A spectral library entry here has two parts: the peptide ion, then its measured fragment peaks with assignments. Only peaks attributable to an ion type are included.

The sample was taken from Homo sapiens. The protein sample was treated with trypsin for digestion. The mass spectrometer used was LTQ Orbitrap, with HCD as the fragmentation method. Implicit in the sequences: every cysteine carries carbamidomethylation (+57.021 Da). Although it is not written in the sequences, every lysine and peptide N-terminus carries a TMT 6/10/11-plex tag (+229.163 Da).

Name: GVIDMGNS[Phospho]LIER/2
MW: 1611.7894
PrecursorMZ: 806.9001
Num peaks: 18
175.119 12 y_1
230.170 12 tag ion
287.191 2 b_1
304.161 2 y_2
358.264 2 a_2
386.259 5 b_2
499.343 2 b_3
530.328 2 y_4
614.370 16 b_4
745.411 2 b_5
757.911 100 parent-H3PO4²⁺
774.438 2 a_6
802.432 1 b_6
901.454 14 y_8-H3PO4
916.477 2 b_7
985.492 2 b_8-H3PO4
1016.484 1 y_9-H3PO4
1098.573 2 b_9-H3PO4
Assignment confidence: 99%